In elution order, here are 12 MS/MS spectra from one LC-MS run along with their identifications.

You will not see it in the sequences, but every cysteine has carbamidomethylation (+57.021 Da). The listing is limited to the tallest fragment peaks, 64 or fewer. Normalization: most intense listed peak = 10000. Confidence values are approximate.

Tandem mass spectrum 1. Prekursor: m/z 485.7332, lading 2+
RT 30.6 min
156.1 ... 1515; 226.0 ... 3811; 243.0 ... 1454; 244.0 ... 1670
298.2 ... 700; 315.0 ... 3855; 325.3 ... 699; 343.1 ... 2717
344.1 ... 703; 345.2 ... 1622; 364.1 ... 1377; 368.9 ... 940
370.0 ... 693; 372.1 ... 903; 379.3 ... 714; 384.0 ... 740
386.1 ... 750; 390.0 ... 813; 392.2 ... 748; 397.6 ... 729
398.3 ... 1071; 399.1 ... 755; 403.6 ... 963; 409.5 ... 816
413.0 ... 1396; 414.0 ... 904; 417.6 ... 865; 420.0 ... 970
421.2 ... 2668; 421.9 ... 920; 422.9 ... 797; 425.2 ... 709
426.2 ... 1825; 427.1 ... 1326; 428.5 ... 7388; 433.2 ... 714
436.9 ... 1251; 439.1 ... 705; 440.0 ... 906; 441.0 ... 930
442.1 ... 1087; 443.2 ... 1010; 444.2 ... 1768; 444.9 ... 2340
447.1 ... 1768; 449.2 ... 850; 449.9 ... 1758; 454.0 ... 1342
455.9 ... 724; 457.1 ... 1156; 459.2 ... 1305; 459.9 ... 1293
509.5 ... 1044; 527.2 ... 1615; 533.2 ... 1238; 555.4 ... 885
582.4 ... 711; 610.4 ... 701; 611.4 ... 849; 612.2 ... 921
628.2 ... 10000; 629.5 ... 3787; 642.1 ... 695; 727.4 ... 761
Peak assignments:
mz,ion
156.1,y1 +H
398.3,y3 +NK
527.2,y4 +E
628.2,y5 +T
727.4,y6 +V
364.1,y6++
421.2,y7++ +N
244.0,b2 +[Acetyl]-SN
343.1,b3 +V
444.2,b4 +T
610.4,y5-H2O
226.0,b2-H2O
426.2,b4-H2O
315.0,a3 or y5++
Best candidate: [Acetyl]-SNVTENKH
ID confidence: 99%
Modifications: acetylation on the N-terminus | Explained intensity: 37% | From protein: SWI/SNF and RSC complexes subunit ssr1 (ssr1, O13788)

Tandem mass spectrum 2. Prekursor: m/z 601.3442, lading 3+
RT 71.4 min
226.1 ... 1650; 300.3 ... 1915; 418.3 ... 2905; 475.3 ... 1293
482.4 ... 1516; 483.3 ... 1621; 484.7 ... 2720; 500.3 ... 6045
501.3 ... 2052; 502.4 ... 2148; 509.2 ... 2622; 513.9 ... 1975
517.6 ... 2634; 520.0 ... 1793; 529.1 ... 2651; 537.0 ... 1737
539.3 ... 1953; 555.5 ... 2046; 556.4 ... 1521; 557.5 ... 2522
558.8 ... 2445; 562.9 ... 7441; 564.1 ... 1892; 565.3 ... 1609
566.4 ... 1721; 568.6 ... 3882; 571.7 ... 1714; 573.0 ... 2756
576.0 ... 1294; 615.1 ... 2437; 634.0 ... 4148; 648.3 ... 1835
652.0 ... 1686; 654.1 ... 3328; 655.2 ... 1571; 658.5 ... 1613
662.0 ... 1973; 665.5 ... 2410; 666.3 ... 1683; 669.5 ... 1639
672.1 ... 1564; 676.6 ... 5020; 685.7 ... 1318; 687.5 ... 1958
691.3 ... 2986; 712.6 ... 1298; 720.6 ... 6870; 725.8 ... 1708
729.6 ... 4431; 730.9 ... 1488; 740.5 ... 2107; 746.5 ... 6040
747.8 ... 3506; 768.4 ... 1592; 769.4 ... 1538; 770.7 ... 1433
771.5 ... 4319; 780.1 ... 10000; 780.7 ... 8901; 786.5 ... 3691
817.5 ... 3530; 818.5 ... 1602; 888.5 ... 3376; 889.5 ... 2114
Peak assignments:
mz,ion
502.4,y4
746.5,y6 +FP
817.5,y7 +A
888.5,y8 +A
615.1,y11++ +IVK
665.5,y12++ +T
729.6,y13++ +Q
780.1,y14++ +T
687.5,b6
786.5,b7 +V
529.1,b10++ +KAA
669.5,b6-H2O
768.4,b7-H2O
818.5,y7 13C
889.5,y8 13C
Best candidate: DKTQTIVKAAFPVERV
ID confidence: 99%
Modifications: none | Explained intensity: 28% | From protein: Valine--tRNA ligase (vas2, O75005)

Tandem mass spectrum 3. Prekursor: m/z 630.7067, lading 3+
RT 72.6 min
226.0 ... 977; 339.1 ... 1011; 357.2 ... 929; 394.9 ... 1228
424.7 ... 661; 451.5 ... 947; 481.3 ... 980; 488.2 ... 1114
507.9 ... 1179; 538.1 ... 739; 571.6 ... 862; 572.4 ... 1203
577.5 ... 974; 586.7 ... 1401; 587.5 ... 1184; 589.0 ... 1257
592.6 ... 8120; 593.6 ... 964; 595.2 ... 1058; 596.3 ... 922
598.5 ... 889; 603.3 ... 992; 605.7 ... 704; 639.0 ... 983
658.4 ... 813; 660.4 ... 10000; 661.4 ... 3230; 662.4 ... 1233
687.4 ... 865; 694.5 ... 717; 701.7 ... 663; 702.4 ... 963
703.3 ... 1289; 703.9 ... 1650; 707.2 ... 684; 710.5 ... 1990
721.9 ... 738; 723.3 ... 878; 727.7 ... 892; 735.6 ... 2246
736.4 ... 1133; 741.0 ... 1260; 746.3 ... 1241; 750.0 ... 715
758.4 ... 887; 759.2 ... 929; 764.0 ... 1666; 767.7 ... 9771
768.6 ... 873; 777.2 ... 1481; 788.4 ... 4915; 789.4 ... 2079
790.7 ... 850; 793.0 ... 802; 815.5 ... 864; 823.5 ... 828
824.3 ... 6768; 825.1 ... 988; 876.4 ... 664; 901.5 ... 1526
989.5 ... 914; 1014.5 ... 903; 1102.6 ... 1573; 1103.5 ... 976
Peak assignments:
mz,ion
488.2,y4
603.3,y5 +D
660.4,y6 +G
788.4,y7 +K
394.9,y7++
901.5,y8 +L
451.5,y8++
1014.5,y9 +L
507.9,y9++
639.0,y11++ +YV
703.3,y12++ +E
767.7,y13++ +K
824.3,y14++ +I
592.6,y15+++ +K
357.2,b3 +DKI
876.4,b7
989.5,b8 +L
1102.6,b9 +L
701.7,b12++ +KGD
823.5,b14++ +RS
694.5,y12-H2O++
339.1,y9+++ or b3-H2O
661.4,y6 13C
789.4,y7 13C
1103.5,b9 13C
Best candidate: DKIKEYVLLKGDRSLL
ID confidence: 99%
Modifications: none | Explained intensity: 60% | From protein: Histidine--tRNA ligase, mitochondrial (hts1, O43011)

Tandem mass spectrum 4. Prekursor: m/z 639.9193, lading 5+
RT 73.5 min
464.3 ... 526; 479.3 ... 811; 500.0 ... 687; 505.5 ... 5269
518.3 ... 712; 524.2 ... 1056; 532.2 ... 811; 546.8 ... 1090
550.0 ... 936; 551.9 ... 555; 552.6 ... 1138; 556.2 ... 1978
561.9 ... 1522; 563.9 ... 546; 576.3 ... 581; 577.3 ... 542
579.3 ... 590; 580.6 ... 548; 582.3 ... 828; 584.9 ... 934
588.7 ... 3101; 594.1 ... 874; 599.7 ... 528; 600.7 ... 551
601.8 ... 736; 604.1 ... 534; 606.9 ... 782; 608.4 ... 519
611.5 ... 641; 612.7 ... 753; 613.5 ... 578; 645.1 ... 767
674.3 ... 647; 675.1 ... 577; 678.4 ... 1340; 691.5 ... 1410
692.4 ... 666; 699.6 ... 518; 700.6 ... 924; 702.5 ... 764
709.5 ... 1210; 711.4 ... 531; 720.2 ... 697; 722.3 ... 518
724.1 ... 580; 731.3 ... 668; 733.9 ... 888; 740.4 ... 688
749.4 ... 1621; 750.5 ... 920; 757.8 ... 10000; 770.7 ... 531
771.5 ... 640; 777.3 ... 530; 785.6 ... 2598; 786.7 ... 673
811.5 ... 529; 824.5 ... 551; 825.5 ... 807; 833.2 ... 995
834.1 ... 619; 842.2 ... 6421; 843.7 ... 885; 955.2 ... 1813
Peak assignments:
mz,ion
479.3,y4
691.5,y6 +PD
588.7,y10++
757.8,y13++ +PQI
785.6,b15++
524.2,b15+++
842.2,b16++ +L
561.9,b16+++
594.1,y5 or b17+++
692.4,y6 13C
Best candidate: DGHGGDKVAKWCGSNLPQILEKNPDFQKG
ID confidence: 90%
Modifications: only the fixed ones | Explained intensity: 38% | From protein: Protein phosphatase 2C homolog 3 (ptc3, Q09173)

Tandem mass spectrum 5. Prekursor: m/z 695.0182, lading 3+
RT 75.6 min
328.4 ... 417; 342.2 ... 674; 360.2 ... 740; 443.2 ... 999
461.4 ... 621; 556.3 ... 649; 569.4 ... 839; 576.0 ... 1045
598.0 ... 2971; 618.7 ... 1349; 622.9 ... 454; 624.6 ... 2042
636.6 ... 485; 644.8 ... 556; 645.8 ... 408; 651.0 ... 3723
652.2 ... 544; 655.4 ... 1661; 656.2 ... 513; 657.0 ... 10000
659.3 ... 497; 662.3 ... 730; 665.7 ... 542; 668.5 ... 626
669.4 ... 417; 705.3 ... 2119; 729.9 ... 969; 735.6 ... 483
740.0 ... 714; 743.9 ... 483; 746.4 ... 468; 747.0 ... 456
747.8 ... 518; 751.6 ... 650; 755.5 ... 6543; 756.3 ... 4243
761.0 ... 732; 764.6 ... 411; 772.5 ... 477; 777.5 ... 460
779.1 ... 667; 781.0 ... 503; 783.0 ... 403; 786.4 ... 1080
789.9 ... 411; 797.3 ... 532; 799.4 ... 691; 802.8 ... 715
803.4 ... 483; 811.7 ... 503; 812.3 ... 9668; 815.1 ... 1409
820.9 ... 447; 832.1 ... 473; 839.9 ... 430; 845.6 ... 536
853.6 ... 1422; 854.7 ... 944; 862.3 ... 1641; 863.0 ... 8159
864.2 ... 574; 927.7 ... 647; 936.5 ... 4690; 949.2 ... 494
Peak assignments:
mz,ion
598.0,y11++
655.4,y12++ +D
705.3,y13++ +V
755.5,y14++ +T
862.3,y16++ +TL
936.5,y17++ +F
624.6,y17+++
657.0,y18+++ +P
360.2,b3 +DPF
853.6,y16-H2O++
342.2,b3-H2O
556.3,b5-H2O
443.2,b4-H2O or y5-H2O
812.3,y15++ or b14++
Best candidate: DPFTLTVDNKGRMFGRGAT
ID confidence: 90%
Modifications: none | Explained intensity: 50% | From protein: Cys-Gly metallodipeptidase dug1 (dug1, Q9P6I2)

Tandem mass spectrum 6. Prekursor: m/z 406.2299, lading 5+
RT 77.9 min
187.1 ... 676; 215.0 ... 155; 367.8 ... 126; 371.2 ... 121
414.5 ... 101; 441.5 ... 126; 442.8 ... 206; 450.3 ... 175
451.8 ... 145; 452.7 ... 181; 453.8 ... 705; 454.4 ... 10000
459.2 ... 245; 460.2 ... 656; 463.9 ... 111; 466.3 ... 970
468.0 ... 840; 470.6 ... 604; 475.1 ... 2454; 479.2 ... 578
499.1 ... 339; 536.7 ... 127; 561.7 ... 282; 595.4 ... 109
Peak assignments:
mz,ion
187.1,a2
Best candidate: DVYRLMHENKIAGRIVL
ID confidence: 90%
Modifications: none | Explained intensity: 3% | From protein: Alcohol dehydrogenase (adh1, P00332)

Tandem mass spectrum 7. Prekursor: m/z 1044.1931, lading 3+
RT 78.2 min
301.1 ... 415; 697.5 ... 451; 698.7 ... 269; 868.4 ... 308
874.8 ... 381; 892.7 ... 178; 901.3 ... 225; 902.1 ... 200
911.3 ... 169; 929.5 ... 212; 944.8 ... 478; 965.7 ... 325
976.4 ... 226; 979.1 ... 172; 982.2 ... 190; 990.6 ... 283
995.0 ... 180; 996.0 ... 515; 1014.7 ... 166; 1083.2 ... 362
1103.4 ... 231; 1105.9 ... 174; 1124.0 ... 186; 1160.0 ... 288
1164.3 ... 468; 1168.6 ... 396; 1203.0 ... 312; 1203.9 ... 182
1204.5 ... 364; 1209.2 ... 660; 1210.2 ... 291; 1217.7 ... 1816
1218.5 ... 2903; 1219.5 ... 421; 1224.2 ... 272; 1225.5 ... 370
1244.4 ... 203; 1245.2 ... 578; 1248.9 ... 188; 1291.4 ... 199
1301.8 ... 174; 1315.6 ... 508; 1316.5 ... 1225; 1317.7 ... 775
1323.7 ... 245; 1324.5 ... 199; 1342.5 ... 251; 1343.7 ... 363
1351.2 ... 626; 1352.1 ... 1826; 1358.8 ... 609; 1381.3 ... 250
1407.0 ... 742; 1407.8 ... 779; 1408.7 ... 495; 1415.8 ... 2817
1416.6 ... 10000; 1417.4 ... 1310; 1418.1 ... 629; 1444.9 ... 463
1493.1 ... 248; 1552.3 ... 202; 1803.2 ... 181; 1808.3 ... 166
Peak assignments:
mz,ion
301.1,y3 +PGQ
697.5,y7
1203.0,y22++
1323.7,y25++ +AAV
965.7,b18++
1103.4,b20++ +FE
1217.7,b22++ +EV
1351.2,b25++ +PVA
1415.8,b26++ +E
698.7,y7 13C
Best candidate: DKQLAAVFHTHGGPENVKFEEVPVAEPGQ
ID confidence: 90%
Modifications: none | Explained intensity: 18% | From protein: Alcohol dehydrogenase (adh1, P00332)

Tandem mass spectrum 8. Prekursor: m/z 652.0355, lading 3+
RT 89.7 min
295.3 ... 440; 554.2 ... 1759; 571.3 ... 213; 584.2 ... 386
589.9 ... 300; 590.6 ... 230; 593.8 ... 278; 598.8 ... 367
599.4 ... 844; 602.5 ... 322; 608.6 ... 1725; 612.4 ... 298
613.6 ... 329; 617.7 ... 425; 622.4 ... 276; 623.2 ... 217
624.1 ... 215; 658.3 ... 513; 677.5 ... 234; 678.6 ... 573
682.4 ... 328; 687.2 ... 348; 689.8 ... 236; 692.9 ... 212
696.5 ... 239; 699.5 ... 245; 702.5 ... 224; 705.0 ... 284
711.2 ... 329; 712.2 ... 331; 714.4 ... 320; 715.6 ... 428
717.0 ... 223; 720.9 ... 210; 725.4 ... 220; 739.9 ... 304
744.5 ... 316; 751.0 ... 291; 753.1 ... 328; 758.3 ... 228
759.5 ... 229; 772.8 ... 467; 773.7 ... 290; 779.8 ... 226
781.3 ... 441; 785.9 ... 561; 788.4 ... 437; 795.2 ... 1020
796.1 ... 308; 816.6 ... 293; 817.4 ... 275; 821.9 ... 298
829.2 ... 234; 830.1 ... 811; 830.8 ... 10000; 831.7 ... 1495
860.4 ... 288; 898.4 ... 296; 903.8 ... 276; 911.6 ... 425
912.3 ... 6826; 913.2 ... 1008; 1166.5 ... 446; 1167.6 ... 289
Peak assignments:
mz,ion
295.3,y2 +YL
1166.5,y10
788.4,b6
759.5,b12++
795.2,b13++ +A
830.8,b14++ +A
554.2,b14+++
912.3,b15++ +Y
608.6,b15+++
1167.6,y10 13C
Best candidate: DRKFIQPYIRLSAAYL
ID confidence: 90%
Modifications: none | Explained intensity: 54% | From protein: Probable mitochondrial import receptor subunit tom70 (tom70, O14217)

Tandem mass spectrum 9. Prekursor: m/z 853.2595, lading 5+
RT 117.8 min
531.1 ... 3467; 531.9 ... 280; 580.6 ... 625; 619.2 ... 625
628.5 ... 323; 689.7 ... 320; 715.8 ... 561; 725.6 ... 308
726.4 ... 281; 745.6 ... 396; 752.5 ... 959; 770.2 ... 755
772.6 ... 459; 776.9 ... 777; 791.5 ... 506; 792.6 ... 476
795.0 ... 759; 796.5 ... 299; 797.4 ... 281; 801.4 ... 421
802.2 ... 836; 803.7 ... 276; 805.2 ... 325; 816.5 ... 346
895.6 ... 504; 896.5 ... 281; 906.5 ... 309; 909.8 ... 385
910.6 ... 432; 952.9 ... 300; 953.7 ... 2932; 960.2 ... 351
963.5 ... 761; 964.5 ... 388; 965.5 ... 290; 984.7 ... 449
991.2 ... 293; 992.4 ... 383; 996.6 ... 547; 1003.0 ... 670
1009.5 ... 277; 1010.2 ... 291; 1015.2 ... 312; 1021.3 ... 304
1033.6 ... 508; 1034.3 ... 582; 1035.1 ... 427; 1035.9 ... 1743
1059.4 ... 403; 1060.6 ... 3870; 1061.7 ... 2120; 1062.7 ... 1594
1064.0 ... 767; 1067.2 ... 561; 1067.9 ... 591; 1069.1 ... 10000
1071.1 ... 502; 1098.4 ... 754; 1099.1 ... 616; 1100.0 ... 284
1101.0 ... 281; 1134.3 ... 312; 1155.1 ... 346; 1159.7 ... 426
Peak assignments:
mz,ion
628.5,y5
791.5,y6 +Y
906.5,y7 +D
963.5,y8 +G
1060.6,y9 +P
531.1,y9++
1159.7,y10 +V
964.5,y8 13C
1061.7,y9 13C
Best candidate: TKDAESTMTVGTYLAQRLVEIGIKNHFVVPGDYNLRLL
ID confidence: 90%
Modifications: none | Explained intensity: 23% | From protein: Probable pyruvate decarboxylase Pdc101 (pdc101, Q92345)

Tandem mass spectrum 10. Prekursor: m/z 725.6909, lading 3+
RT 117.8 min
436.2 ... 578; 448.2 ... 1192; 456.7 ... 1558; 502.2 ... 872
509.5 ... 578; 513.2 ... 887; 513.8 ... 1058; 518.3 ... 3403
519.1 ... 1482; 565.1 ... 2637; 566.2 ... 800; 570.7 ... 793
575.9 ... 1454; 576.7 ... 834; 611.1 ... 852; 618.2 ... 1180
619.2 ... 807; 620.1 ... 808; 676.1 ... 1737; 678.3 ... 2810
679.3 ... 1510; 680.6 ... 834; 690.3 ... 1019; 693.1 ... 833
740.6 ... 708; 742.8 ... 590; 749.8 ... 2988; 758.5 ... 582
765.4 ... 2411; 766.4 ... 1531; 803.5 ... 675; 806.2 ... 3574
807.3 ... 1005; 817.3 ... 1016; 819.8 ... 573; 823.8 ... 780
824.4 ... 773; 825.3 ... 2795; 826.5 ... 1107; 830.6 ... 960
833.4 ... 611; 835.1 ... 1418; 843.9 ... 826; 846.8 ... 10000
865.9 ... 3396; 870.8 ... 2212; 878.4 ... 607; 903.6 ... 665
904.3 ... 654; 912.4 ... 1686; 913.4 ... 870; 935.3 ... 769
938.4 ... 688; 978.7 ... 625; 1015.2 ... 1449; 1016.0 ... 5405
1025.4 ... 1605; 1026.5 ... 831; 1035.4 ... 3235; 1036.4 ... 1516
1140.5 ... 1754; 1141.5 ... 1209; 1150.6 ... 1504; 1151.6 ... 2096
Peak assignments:
mz,ion
436.2,y3 +ECK
565.1,y4 +E
678.3,y5 +L
825.3,y6 +F
938.4,y7 +L
1035.4,y8 +P
518.3,y8++
575.9,y9++ +D
618.2,b5
765.4,b6 +F
912.4,b7 +F
456.7,b7++
1025.4,b8 +I
513.2,b8++
1140.5,b9 +D
570.7,b9++
676.1,b11++ +PL
749.8,b12++ +F
806.2,b13++ +L
1015.2,b16++ +EEC
566.2,y4 13C
679.3,y5 13C
766.4,b6 13C
826.5,y6 13C
913.4,b7 13C
1026.5,b8 13C
1036.4,y8 13C
1141.5,b9 13C
Best candidate: DRFAQFFIDPLFLEECK
ID confidence: 99%
Modifications: only the fixed ones | Explained intensity: 49% | From protein: Putative zinc protease mug138 (mug138, O14077)

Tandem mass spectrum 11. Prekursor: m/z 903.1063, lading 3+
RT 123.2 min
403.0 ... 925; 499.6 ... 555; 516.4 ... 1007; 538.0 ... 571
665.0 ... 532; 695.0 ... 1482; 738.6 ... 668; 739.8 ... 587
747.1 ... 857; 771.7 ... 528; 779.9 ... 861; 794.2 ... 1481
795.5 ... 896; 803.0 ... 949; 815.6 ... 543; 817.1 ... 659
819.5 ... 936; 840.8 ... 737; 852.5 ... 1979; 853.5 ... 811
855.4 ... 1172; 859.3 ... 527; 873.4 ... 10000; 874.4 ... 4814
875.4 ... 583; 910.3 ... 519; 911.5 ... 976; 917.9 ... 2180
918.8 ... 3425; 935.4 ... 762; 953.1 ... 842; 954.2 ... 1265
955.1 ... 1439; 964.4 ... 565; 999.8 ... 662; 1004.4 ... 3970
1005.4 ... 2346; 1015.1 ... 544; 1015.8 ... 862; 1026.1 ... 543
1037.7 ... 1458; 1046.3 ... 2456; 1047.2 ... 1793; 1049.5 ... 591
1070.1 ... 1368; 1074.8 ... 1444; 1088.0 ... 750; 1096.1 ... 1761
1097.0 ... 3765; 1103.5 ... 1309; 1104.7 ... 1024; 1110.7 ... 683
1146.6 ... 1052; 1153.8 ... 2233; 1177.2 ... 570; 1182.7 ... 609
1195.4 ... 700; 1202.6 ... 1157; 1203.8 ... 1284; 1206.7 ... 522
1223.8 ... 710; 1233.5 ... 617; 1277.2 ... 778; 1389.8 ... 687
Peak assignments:
mz,ion
403.0,y3 +CSH
873.4,y7
1004.4,y8 +M
1103.5,y9 +V
911.5,b8
1202.6,b11 +YAG
695.0,b12++ +W
738.6,b13++ +S
803.0,b14++ +E
852.5,b15++ +V
917.9,b16++ +M
1097.0,b19++ +PFI
855.4,y7-H2O
874.4,y7 13C
1005.4,y8 13C
Best candidate: DIIRNEVAYAGWSEVMPFILCSH
ID confidence: 99%
Modifications: only the fixed ones | Explained intensity: 44% | From protein: Phenylalanine--tRNA ligase beta subunit (frs1, O42849)

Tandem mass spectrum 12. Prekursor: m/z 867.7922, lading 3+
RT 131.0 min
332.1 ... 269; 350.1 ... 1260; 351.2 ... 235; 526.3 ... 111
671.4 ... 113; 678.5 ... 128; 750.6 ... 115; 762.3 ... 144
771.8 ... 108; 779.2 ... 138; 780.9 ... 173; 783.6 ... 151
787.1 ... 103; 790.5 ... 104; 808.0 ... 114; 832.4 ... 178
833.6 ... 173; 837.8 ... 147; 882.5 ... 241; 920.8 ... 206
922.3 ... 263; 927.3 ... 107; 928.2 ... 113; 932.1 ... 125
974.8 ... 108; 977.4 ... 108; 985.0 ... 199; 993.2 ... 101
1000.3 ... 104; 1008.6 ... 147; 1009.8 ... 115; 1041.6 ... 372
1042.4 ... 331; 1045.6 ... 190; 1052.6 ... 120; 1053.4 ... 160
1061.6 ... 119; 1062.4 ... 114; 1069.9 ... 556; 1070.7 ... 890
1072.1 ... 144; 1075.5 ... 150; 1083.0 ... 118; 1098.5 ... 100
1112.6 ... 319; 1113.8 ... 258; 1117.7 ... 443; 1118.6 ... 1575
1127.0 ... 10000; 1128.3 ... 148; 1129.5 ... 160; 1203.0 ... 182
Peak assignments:
mz,ion
350.1,y3 +PFS
920.8,b18++
1041.6,b20++ +EL
1069.9,b21++ +G
1127.0,b22++ +I
332.1,y3-H2O
1112.6,b10-NH3
1117.7,b22-H2O++
351.2,y3 13C
Best candidate: DETIKIMQGLQNGGAGIIELGIPFS
ID confidence: 90%
Modifications: none | Explained intensity: 62% | From protein: Tryptophan synthase (trp2, O13831)

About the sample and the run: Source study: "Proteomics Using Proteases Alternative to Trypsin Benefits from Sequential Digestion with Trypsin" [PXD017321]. The sample material stems from Schizosaccharomyces pombe OY26. Sample conditions: strain: oy26; material: whole cell lysate; extract: in-gel digest with AspN. Digestion was done with Asp-N. How were the spectra acquired? On LTQ Orbitrap Elite, using CID. Low-resolution MS/MS; allow 0.5 m/z on fragment masses.